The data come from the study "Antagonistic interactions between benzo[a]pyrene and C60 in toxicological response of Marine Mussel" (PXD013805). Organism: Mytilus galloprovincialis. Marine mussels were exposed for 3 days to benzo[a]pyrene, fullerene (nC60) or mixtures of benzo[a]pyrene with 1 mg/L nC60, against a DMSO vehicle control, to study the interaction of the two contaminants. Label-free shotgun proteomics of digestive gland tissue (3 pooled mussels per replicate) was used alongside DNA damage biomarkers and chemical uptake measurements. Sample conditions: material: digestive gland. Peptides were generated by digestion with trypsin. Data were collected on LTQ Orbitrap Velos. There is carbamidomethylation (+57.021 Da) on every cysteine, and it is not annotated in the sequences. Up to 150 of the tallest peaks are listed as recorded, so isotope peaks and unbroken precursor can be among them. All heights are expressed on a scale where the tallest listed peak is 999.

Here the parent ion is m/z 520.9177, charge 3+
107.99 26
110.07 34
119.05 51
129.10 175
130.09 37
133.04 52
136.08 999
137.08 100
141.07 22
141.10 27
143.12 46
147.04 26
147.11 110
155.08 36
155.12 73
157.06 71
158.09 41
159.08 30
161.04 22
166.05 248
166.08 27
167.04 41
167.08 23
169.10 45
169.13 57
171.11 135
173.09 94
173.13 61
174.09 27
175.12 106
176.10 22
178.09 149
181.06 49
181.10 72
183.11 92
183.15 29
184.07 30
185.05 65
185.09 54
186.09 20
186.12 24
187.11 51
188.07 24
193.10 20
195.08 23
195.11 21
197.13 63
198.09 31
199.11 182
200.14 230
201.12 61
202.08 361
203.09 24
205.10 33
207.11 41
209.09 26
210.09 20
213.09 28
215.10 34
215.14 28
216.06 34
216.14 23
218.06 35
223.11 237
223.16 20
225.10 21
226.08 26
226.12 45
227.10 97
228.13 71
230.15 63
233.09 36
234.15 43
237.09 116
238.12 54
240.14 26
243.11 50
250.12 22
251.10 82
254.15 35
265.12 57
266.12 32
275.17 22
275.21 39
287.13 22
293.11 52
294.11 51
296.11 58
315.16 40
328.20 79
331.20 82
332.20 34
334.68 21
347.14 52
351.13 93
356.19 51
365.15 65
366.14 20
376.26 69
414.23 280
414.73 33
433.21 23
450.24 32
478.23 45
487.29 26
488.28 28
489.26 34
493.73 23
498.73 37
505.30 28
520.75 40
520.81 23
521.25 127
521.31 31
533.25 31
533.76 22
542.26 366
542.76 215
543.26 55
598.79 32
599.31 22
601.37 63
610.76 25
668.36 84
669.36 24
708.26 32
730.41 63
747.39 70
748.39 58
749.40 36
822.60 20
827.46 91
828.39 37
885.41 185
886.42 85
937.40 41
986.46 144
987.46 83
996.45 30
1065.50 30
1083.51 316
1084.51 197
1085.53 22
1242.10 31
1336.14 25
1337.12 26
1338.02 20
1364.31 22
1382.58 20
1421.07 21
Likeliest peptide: YSNLPTGCYETKK
Conf.: secure
Mods: only the fixed ones; Elemental formula: C68H105N17O23S; Error: +1.5 ppm; Matched intensity: 40%; Bonds covered: 11 of 12; Protein match: Uncharacterized protein (MGAL_10B052869, A0A8B6GX65); Taxon: Mytilus galloprovincialis; Precursor neutral mass: 1559.731 Da
Explained peaks: y1 (147.11), y2 (275.21), y3 (376.26), y4 (505.30), y5 (668.36), y5++ (334.68), y6 (828.39), y7 (885.41), y8 (986.46), y8++ (493.73), y9 (1083.51), y9++ (542.26), b2 (251.10), b3 (365.15), b4 (478.23), y1-H2O (129.10), y1-NH3 (130.09), y4-H2O (487.29), y9-H2O (1065.50), y9-H2O++ (533.25), b2-H2O (233.09), b3-H2O (347.14), a2 (223.11), int(SNL) (315.16), immonium C(cam) (133.04), immonium Y (136.08), immonium Y 13C (137.08), y9-H2O++ 13C (533.76), y9++ 13C (542.76), y9++ 13C2 (543.26), y5 13C (669.36), y7 13C (886.42), y8 13C (987.46), y9 13C (1084.51), y9 13C2 (1085.53)